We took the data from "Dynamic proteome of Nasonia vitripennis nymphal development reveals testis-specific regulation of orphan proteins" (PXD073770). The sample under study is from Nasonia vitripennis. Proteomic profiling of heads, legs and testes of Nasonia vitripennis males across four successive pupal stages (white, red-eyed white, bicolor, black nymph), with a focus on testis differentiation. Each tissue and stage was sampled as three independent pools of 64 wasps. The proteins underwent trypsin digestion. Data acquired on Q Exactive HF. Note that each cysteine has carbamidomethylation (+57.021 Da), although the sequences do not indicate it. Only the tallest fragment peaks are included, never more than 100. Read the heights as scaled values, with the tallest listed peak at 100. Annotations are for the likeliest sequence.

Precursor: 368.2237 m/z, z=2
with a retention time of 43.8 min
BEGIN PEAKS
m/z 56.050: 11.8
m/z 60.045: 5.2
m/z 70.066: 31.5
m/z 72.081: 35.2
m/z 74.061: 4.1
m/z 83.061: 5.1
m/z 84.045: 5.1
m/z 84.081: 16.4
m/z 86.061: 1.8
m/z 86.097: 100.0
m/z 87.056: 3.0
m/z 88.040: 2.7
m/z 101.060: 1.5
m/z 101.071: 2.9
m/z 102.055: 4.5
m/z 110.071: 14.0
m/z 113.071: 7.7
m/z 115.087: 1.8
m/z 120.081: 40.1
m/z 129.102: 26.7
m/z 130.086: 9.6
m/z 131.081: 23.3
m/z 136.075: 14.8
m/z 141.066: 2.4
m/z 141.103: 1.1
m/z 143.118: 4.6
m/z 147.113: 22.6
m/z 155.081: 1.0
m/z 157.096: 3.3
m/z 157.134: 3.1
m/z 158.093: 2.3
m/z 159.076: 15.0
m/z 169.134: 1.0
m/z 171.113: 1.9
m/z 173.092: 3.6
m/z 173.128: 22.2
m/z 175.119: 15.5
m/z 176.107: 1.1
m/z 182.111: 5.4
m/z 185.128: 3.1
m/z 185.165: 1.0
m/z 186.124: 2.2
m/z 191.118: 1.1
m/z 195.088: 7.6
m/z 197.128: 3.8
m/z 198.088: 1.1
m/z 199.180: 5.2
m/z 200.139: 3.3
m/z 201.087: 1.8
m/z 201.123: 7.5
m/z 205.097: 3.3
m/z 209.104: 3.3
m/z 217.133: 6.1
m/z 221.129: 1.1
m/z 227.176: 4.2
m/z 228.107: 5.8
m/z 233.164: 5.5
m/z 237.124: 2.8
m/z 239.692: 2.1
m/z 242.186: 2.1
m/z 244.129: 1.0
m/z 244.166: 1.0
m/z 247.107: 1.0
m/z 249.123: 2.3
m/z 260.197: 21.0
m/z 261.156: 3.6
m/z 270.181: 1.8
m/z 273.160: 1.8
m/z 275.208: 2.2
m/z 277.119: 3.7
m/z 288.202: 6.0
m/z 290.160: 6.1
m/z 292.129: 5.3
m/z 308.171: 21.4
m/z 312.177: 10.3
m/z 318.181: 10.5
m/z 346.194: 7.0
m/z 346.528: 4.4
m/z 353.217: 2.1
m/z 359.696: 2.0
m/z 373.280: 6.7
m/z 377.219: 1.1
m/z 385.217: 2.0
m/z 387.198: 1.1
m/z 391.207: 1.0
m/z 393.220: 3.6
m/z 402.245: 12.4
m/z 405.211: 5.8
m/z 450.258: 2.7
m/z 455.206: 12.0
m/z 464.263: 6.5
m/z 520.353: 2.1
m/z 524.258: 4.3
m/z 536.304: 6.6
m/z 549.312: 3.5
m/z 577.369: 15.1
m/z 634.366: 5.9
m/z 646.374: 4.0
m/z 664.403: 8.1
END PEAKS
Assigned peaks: 60.045 is Imm-S; 84.081 is Imm-K-17; 86.097 is Imm-L/I; 120.081 is Imm-F; 129.102 is y1-18; 130.086 is y1-17; 131.081 is a2; 141.066 is b2-18; 147.113 is y1; 159.076 is b2; 198.088 is b3-18; 242.186 is y2-18; 260.197 is y2; 292.129 is internal SGF; 318.181 is internal GFL; 373.280 is y3; 405.211 is internal SGFL; 520.353 is y4; 577.369 is y5; 664.403 is y6
Proposed peptides:
1. ASGFLLK	very strong
Mass error: +0.2 ppm
Share of listed intensity explained: 44%
Backbone bonds with an ion: 6 of 6
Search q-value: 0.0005
Protein: Phosphoglycerate kinase (A0A7M7LML8)
Observed mass: 734.433 Da
Order not shown by the fragments: none